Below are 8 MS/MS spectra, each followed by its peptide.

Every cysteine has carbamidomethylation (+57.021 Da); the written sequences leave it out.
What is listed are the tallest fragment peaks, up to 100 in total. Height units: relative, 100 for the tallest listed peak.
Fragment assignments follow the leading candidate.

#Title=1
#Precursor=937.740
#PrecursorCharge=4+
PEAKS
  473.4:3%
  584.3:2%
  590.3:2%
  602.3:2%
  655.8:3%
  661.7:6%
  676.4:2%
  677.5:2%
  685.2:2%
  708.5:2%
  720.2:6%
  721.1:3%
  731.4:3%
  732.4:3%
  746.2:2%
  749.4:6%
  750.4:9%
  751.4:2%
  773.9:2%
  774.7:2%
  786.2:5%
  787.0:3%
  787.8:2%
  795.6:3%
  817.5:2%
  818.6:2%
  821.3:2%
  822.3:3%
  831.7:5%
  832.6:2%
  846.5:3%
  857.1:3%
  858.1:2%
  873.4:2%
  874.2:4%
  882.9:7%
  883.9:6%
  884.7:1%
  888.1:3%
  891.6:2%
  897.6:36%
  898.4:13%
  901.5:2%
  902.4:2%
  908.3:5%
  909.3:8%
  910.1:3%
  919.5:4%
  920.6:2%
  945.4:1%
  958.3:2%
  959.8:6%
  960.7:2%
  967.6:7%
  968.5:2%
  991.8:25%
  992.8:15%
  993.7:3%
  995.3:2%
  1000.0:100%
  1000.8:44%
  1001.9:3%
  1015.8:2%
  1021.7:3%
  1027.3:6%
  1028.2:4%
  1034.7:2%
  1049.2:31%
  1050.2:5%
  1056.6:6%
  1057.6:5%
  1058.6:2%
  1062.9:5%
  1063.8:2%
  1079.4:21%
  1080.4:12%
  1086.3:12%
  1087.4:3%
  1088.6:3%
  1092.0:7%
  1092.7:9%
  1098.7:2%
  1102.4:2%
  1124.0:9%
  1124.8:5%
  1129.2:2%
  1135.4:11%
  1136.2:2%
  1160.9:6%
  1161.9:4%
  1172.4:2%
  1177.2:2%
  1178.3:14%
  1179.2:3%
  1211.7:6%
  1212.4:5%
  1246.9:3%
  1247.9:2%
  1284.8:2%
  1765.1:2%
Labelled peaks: 817.5: y8+, 857.1: y19++, 991.8: y22++ +PAT, 1027.3: y23++ +A, 897.6: y30+++, 1000.0: y33+++ +PPL, 749.4: b6+, 846.5: b7+ +P, 1056.6: b9+ +PL, 584.3: b5-H2O+, 731.4: b6-H2O+, 1079.4: b22-H2O++ or b22-NH3++, 1057.6: b9+ iso1
First choice: TLEEEFPPLPGSKPVAAPATAAPATAAVDAGGDTGGVRR as its M+3 isotope (90%)
Modified residues: none | Calculated mass: 3743.9119 Da | Neutral mass: 3746.931 Da (M+3 peak)

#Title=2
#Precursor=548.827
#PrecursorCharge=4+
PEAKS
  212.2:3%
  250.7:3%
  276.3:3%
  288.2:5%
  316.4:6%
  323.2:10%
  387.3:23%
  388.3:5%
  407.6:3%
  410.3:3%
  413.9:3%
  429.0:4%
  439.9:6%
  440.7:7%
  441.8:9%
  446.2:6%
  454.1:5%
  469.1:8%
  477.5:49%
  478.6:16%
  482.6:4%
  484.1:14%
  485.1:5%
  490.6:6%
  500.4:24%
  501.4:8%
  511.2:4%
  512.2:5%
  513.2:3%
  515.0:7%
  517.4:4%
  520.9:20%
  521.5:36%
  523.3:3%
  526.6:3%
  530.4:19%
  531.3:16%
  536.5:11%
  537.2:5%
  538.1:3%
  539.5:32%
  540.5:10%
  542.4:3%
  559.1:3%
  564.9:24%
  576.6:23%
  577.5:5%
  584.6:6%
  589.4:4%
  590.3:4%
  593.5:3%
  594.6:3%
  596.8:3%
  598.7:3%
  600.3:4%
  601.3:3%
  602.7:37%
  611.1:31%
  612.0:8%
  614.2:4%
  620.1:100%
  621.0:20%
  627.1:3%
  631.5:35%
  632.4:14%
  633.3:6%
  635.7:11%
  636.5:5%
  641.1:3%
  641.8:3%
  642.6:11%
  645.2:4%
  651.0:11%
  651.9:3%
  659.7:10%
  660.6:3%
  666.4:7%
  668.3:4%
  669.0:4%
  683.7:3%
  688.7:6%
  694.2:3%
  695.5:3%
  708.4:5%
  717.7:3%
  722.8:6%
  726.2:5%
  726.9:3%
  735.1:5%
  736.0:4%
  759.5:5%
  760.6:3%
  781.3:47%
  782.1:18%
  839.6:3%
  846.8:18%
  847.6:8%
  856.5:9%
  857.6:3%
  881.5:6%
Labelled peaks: 288.2: y2+ +IR, 387.3: y3+ +V, 500.4: y4+ +I, 631.5: y5+ +M, 759.5: y6+ +Q, 856.5: y7+ +P, 477.5: y8++ +P, 520.9: y9++ +S, 651.0: y17+++, 576.6: b10++, 620.1: b11++ +S, 781.3: b14++ +PPQ, 846.8: b15++ +M, 564.9: b15+++, 602.7: b16+++ +I, 611.1: b11-H2O++, 659.7: b12-H2O++, 635.7: b17+++ or y11-NH3++, 388.3: y3+ iso1, 501.4: y4+ iso1, 632.4: y5+ iso1, 857.6: y7+ iso1
First choice: KIPVPVRDFVSPPQMIVIR as its M+1 isotope (99%)
Modified residues: none | Calculated mass: 2190.2711 Da | Neutral mass: 2191.279 Da (M+1 peak)

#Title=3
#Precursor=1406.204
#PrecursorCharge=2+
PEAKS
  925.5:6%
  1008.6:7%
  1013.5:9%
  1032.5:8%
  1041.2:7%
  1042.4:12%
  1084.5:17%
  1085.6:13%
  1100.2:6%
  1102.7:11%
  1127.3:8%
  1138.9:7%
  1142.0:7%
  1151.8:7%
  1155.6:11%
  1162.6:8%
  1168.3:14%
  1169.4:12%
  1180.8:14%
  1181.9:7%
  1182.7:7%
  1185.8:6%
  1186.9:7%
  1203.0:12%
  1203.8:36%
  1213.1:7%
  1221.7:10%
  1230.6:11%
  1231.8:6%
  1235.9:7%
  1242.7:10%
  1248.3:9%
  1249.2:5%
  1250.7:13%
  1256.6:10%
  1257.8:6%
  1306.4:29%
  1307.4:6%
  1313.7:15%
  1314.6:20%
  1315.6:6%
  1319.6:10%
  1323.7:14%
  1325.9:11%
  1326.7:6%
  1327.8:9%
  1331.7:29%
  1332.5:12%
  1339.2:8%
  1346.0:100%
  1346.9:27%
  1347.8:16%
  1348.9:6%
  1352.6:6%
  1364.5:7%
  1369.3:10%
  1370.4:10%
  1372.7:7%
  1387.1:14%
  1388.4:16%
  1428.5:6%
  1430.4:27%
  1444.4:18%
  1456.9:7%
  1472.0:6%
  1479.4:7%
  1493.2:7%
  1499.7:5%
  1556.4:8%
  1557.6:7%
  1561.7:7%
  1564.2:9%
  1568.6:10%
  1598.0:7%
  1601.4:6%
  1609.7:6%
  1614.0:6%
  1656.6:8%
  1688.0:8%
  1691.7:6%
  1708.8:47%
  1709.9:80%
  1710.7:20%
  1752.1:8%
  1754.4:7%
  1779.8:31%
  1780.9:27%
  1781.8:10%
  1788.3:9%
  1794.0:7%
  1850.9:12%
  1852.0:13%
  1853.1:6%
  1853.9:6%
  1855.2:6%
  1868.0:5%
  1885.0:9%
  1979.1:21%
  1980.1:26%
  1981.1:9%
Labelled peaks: 1042.4: y10+, 1155.6: y11+ +L, 1242.7: y12+ +S, 1708.8: y17+, 1779.8: y18+ +A, 1850.9: y19+ +A, 1979.1: y21+ +GA, 1319.6: y27++, 1102.7: b12+, 1568.6: b17+, 1203.8: y25-H2O++, 1013.5: b11-H2O+, 1084.5: b12-H2O+, 1313.7: y13+ or b14+, 1780.9: y18+ iso1, 1852.0: y19+ iso1, 1980.1: y21+ iso1
First choice: TALTMTNVGAAAPNAIASLSNQYTSGGTK as its M+1 isotope (90%)
Modified residues: none | Calculated mass: 2809.3916 Da | Neutral mass: 2810.393 Da (M+1 peak)

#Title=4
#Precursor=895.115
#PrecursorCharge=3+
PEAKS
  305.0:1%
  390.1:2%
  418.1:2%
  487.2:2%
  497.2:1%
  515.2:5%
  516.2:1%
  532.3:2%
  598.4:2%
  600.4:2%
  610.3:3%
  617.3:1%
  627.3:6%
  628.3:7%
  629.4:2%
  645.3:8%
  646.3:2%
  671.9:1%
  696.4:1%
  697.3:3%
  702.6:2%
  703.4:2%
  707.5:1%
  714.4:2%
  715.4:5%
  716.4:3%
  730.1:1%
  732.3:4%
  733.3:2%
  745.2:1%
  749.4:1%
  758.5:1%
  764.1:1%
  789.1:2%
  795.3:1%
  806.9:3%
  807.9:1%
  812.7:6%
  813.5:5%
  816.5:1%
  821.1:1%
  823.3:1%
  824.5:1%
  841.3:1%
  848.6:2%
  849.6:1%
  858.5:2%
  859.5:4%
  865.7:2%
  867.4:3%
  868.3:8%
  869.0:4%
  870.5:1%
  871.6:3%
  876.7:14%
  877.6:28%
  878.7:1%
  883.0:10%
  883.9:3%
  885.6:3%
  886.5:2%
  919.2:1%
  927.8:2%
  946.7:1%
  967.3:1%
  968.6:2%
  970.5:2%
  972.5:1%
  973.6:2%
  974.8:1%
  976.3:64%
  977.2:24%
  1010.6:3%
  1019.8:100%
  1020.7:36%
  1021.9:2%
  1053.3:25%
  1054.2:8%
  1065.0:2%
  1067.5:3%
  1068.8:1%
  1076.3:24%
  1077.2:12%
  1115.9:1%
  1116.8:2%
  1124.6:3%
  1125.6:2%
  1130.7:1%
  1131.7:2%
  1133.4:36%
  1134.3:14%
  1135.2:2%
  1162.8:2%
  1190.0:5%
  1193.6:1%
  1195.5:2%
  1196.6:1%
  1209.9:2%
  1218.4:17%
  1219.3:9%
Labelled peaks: 876.7: y15++, 976.3: y17++ +PT, 1019.8: y18++ +S, 1076.3: y19++ +L, 1133.4: y20++ +N, 1218.4: y22++ +GL, 418.1: b4+, 645.3: b6+ +NL, 732.3: b7+ +S, 515.2: b5-NH3+, 627.3: b6-H2O+, 628.3: b6-NH3+, 714.4: b7-H2O+, 715.4: b7-NH3+, 516.2: b5-NH3+ iso1, 629.4: b6-NH3+ iso1, 646.3: b6+ iso1, 716.4: b7-NH3+ iso1, 733.3: b7+ iso1
First choice: SCGLNLSPTEPIAFPKPDAFTYTR as its M+1 isotope (99%)
Modified residues: only the fixed ones | Calculated mass: 2681.3159 Da | Neutral mass: 2682.323 Da (M+1 peak)

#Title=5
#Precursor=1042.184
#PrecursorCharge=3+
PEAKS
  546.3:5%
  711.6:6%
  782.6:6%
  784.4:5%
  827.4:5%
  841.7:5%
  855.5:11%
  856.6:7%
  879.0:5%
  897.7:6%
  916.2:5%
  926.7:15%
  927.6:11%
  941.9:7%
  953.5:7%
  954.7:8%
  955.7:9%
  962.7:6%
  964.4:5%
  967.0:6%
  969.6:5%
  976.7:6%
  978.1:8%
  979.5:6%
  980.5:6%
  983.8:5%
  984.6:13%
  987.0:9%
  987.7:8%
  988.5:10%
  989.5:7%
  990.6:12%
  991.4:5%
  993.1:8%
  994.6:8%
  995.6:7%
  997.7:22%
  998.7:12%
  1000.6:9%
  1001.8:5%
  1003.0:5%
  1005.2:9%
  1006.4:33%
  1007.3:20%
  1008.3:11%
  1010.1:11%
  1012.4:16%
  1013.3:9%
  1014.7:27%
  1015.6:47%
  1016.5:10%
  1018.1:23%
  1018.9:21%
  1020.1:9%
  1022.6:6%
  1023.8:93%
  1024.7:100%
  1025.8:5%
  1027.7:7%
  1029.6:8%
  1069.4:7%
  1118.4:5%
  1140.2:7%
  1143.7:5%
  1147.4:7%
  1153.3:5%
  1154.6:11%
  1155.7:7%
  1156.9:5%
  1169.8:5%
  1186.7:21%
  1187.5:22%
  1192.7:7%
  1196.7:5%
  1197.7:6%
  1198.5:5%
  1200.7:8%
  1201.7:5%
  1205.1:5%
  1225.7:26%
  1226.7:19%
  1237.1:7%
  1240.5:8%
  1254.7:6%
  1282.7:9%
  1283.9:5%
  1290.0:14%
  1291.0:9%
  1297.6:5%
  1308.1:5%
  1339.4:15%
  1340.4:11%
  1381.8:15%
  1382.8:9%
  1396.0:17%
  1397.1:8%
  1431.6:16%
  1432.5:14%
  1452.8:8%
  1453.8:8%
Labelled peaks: 546.3: y5+, 987.7: y10+, 1143.7: y12+ +VG, 1200.7: y13+ +G, 784.4: b9+, 855.5: b10+ +A, 926.7: b11+ +A, 1154.6: b13+ +EV, 1225.7: b14+ +A, 1282.7: b15+ +G, 1381.8: b16+ +V, 1452.8: b17+ +A, 1240.5: b29++, 1290.0: b30++ +V, 1339.4: b31++ +V, 1396.0: b32++ +L, 1431.6: b33++ +A, 969.6: y10-H2O+, 856.6: b10+ iso1, 927.6: b11+ iso1, 1155.7: b13+ iso1, 1201.7: y13+ iso1, 1226.7: b14+ iso1, 1283.9: b15+ iso1, 1382.8: b16+ iso1
First choice: EAAAAEVAAAAEVAGVAEAEAAGVGAAEAVVLADE as its M+1 isotope (90%)
Modified residues: none | Calculated mass: 3122.5255 Da | Neutral mass: 3123.530 Da (M+1 peak)

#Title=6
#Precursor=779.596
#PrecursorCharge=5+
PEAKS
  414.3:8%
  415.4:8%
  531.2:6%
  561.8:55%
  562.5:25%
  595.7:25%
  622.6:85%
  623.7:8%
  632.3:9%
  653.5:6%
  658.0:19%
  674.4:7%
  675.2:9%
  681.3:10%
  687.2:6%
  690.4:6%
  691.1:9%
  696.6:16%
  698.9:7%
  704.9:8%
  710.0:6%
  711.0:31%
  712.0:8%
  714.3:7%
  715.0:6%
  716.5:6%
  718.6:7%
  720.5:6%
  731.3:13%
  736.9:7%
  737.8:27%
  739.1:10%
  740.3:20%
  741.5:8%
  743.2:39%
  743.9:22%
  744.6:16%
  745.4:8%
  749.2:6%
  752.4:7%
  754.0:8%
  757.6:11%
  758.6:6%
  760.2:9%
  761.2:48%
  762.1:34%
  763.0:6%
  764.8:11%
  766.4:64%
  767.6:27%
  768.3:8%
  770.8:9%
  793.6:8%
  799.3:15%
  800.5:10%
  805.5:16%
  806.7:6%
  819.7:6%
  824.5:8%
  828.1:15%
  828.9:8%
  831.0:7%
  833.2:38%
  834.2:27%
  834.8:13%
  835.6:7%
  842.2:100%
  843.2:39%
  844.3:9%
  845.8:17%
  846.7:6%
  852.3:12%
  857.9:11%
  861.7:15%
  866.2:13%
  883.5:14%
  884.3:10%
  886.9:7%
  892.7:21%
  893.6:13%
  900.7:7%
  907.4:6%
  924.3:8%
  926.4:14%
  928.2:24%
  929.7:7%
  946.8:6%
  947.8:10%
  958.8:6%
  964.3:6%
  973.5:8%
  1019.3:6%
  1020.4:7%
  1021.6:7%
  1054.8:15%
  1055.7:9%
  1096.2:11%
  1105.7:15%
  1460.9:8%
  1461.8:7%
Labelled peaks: 622.6: y12++, 658.0: y13++ +A, 714.3: y14++ +L, 793.6: y16++ +TG, 842.2: y17++ +P, 892.7: y18++ +T, 928.2: y19++ +A, 681.3: y21+++ +DA, 704.9: y22+++ +A, 857.9: y27+++, 414.3: b5+, 674.4: b7+ +FL, 833.2: b17++, 1054.8: b22++, 1096.2: b23-H2O++, 743.2: y23+++ or y15++
First choice: ASVGVFLTSLETDASVSDADAATPTGLAPAGPGTRPYTAR as its M+3 isotope (90%)
Modified residues: none | Calculated mass: 3889.9334 Da | Neutral mass: 3892.944 Da (M+3 peak)

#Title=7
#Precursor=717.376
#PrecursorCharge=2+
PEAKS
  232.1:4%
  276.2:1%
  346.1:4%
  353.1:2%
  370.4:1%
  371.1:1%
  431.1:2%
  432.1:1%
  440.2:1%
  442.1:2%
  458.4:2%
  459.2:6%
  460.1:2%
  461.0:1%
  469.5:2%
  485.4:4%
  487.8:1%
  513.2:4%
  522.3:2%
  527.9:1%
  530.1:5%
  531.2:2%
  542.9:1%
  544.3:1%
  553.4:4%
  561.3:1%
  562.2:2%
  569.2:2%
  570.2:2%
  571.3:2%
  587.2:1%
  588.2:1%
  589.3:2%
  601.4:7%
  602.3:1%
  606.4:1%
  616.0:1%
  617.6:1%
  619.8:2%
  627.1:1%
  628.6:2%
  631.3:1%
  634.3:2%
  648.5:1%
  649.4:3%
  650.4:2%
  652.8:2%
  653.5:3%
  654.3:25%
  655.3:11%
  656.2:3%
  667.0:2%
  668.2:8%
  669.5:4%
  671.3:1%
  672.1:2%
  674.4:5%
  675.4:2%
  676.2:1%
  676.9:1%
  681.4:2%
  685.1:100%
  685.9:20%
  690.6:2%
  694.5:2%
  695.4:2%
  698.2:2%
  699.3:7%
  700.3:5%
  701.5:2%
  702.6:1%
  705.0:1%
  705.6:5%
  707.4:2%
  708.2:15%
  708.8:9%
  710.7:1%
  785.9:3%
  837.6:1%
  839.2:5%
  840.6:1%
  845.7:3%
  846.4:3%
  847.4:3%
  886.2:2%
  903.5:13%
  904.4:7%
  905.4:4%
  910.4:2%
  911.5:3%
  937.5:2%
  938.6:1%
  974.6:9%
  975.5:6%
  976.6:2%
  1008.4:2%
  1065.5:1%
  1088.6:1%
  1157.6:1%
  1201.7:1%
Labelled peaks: 522.3: y4+, 903.5: y8+, 974.6: y9+ +A, 601.4: y11++ +NL, 232.1: b2+ +AC, 346.1: b3+ +N, 459.2: b4+ +L, 530.1: b5+ +A, 911.5: b9+, 513.2: b5-NH3+, 570.2: b6-NH3+, 431.1: a4+, 708.2: precursor-H2O++, 708.8: precursor-NH3++, 460.1: b4+ iso1, 531.2: b5+ iso1, 904.4: y8+ iso1, 975.5: y9+ iso1
First choice: ACNLAGKPVM[Oxidation]VTR as its M+1 isotope (99%)
Modified residues: oxidation on M10 | Calculated mass: 1431.7326 Da | Neutral mass: 1432.737 Da (M+1 peak)

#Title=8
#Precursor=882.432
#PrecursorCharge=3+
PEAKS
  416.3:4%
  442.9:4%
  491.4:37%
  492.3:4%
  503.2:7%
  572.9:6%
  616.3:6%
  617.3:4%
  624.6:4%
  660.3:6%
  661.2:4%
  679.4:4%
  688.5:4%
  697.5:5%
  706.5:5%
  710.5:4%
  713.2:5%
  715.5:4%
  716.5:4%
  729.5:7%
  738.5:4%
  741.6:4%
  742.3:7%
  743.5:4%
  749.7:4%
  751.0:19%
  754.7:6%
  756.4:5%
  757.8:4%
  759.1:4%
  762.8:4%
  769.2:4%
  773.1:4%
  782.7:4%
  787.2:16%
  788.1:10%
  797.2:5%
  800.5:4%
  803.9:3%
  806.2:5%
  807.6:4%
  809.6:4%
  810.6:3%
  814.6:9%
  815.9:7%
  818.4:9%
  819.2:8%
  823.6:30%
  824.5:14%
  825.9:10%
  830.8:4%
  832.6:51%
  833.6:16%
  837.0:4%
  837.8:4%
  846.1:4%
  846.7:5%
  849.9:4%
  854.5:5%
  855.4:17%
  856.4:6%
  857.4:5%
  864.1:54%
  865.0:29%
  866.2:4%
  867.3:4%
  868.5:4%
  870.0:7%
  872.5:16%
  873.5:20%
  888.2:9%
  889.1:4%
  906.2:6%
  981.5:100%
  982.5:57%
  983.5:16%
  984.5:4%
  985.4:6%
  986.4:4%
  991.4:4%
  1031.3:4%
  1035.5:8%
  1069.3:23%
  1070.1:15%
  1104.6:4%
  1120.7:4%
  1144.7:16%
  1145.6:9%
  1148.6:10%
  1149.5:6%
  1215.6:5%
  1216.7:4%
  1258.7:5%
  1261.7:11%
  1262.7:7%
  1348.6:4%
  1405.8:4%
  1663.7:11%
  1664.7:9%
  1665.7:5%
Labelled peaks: 787.2: y7+, 981.5: y9+ +PP, 491.4: y9++, 1144.7: y10+ +Y, 1215.6: y11+ +A, 738.5: y13++ +IF, 985.4: b8+, 715.5: b12++, 751.0: b13++ +A, 1663.7: b14+ +Y, 832.6: b14++, 823.6: b14-H2O++, 788.1: y7+ iso1, 982.5: y9+ iso1, 986.4: b8+ iso1, 1145.6: y10+ iso1, 1216.7: y11+ iso1, 1664.7: b14+ iso1
First choice: TSFSCNCKPSIFAYPPPLTTEVK as its M+1 isotope (90%)
Modified residues: only the fixed ones | Calculated mass: 2643.2713 Da | Neutral mass: 2644.274 Da (M+1 peak)

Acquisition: Origin (species): Chlamydomonas reinhardtii. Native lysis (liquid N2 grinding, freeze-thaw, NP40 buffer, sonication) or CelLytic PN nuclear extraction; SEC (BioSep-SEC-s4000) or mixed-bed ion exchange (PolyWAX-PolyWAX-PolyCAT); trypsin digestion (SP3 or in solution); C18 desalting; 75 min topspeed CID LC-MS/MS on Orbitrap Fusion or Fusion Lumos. Digestion: trypsin. Fragment masses are of low resolution, good to about 0.5 m/z.